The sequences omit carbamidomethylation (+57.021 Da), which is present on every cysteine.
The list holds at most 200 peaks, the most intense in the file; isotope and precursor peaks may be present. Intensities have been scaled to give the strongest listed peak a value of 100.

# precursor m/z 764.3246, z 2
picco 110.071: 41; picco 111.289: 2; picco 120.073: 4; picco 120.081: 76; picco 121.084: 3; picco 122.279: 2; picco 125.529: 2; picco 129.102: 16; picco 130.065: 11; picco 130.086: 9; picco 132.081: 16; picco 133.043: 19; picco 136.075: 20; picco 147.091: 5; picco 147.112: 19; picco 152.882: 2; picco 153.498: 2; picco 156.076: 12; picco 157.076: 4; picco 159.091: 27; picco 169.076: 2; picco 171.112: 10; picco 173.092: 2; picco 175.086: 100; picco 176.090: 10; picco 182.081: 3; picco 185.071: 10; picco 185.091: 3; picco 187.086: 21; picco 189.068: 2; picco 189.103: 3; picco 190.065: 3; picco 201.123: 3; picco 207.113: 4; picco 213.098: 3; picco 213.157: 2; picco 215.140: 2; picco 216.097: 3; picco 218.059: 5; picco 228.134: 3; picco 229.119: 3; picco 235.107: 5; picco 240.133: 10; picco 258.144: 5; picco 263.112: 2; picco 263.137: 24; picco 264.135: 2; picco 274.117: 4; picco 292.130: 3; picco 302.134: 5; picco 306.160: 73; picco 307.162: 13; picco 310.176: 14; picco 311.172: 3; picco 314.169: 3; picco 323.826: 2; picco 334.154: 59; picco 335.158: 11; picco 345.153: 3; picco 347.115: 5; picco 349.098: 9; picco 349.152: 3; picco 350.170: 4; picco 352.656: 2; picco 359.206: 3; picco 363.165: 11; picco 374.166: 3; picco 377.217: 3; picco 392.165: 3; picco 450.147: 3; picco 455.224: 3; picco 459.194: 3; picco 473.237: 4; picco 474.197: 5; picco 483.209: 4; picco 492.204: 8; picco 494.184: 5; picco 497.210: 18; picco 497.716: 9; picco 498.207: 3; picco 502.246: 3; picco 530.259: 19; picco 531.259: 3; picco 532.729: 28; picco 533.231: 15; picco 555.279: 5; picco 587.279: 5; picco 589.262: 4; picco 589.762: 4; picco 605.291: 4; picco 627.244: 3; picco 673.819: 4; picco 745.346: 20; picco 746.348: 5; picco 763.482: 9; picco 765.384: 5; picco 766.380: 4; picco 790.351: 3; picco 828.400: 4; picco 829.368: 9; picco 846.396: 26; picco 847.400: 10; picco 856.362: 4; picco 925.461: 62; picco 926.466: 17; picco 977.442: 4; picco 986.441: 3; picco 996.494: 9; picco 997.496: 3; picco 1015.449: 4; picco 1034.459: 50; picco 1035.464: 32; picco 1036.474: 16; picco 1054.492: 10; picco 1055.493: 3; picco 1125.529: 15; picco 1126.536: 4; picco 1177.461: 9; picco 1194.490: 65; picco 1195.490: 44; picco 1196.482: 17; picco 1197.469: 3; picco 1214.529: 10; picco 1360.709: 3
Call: FWCGMTSQGYYK (0.99)
Modifications: only the fixed ones; Molecular formula: C70H94N16O19S2; Monoisotopic mass: 1526.6323 Da; Precursor error: +1.6 ppm; Share of listed intensity explained: 51%; From protein: Procollagen galactosyltransferase 1 (COLGALT1, Q8NBJ5); Organism: Homo sapiens; Precursor neutral mass: 1526.635 Da; Order not shown by the fragments: F1-W2, S7-Q8
Fragment annotation: 147.112 (y1) | 310.176 (y2) | 473.237 (y3) | 530.259 (y4) | 745.346 (y6) | 846.396 (y7) | 977.442 (y8) | 1034.459 (y9) | 1194.490 (y10) | 334.154 (b2) | 494.184 (b3) | 129.102 (y1-H2O) | 130.086 (y1-NH3) | 455.224 (y3-H2O) | 829.368 (y7-NH3) | 1177.461 (y10-NH3) | 306.160 (a2) | 189.068 (internal-GM) | 190.065 (internal-CG-CO) | 216.097 (internal-SQ) | 218.059 (internal-CG) | 347.115 (internal-WC) | 349.098 (internal-CGM) | 349.152 (internal-QGY) | 374.166 (internal-TSQG) | 450.147 (internal-CGMT) | 120.081 (immonium F) | 133.043 (immonium C(cam)) | 136.075 (immonium Y) | 159.091 (immonium W) | 121.084 (immonium F isotope) | 307.162 (a2 isotope) | 335.158 (b2 isotope) | 531.259 (y4 isotope) | 746.348 (y6 isotope) | 847.400 (y7 isotope) | 1035.464 (y9 isotope) | 1036.474 (y9 2nd isotope) | 1195.490 (y10 isotope)

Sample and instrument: Material from Homo sapiens was analysed. Sample conditions: strain: K562; treatment: none (nuclear proteome); extract: nuclear extract, FASP digest; method: label-free, SAX fractionation; fraction: SAX pH 5. For these spectra the fragmentation method was HCD.